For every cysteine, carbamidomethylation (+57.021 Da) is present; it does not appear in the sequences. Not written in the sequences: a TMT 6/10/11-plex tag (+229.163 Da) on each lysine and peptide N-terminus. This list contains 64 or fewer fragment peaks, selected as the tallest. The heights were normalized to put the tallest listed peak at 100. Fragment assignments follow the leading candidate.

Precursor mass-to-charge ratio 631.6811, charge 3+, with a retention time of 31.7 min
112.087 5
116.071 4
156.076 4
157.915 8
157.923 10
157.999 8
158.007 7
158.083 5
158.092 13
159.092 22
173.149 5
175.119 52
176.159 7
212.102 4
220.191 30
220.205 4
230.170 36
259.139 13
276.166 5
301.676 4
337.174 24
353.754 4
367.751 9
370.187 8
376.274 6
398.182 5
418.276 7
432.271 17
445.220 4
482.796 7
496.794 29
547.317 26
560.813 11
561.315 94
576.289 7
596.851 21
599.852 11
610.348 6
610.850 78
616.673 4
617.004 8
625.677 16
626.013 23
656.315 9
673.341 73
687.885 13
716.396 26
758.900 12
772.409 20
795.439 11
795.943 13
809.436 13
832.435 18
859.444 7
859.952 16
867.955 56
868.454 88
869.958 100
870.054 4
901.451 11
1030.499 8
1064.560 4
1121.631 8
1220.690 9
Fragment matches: y(1) +R (175.119), y(2) +T (276.166), y(5) +GGW (576.289), y(6) +P (673.341), y(6)²⁺ (337.174), y(7) +V (772.409), y(8) +E (901.451), y(9) +E (1030.499), y(11)²⁺ +KE (758.900), b(2)²⁺ +FK (367.751), b(3)²⁺ +E (432.271), b(4)²⁺ +E (496.794), b(5) +E (1121.631), b(5)²⁺ (561.315), b(6) +V (1220.690), b(6)²⁺ (610.850), b(8)²⁺ +PG (687.885), b(9)²⁺ +G (716.396), b(10)²⁺ +W (809.436), b(11)²⁺ +T (859.952), y(1)-NH3 (158.092), y(2)-NH3 (259.139), y(3)-NH3 (445.220), y(6)-NH3 (656.315), precursor-H2O³⁺ (625.677), internal PGG (212.102), internal PGGW (398.182), R-NH3 immonium (112.087), W immonium (159.092), cleaved tag (230.170), precursor-H2O³⁺ 13C (626.013)
Best match: FKEEEVPGGWTR (0.99)
PTMs: only the fixed ones; Precursor mass error: +0.9 ppm; Bond coverage: 11 of 11; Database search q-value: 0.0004; Stretches of unproven order: none

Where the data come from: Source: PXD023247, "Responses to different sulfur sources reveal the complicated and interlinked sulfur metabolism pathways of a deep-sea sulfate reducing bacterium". Sample: Oceanidesulfovibrio marinus. Sample details: run type: fraction series; strain: CS1; material: cells. Digestion of the proteins employed trypsin. Fragmentation: HCD; instrument: Q Exactive Plus.